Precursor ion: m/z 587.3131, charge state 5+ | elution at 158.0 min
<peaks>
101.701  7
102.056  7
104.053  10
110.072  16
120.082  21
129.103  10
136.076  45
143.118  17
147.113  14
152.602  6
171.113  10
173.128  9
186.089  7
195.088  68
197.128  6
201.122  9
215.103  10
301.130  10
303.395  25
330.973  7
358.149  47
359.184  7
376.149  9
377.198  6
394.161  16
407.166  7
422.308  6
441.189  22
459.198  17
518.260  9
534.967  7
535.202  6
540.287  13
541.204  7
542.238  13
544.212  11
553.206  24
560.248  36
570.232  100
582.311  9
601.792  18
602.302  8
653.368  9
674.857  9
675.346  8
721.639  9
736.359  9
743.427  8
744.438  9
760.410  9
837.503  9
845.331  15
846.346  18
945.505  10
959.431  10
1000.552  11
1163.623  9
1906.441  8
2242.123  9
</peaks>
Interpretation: [-17.0265]-QKHPDKDLEQLVGIANYYALLHQQK
Estimated confidence: good
Modified residues: cyclisation to pyroglutamate on the N-terminus; Formula: C133H206N36O39; Calculated monoisotopic mass: 2931.5243 Da; Share of listed intensity explained: 22%; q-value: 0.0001; Precursor neutral mass: 2931.529 Da; Residues the ladder does not order: Q1-H3, P4-K6, D7-Q10, L11-I14, A15-N16, A19-L20, H22-Q24
Annotated peaks: 147.11 [y1+] | 540.29 [y4+] | 653.37 [y5+] | 837.50 [y7+] | 1000.55 [y8+] | 1163.62 [y9+] | 582.31 [y9++] | 674.86 [y11++] | 377.20 [b3+] | 359.18 [b6++] | 601.79 [b10++] | 129.10 [y1-H2O+] | 102.06 [E immonium] | 110.07 [H immonium] | 136.08 [Y immonium]

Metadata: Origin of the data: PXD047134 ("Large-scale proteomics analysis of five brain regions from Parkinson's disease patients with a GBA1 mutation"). Taxon: Homo sapiens. Proteins were digested with trypsin. Fragmentation was carried out by HCD, with Q Exactive HF as the instrument.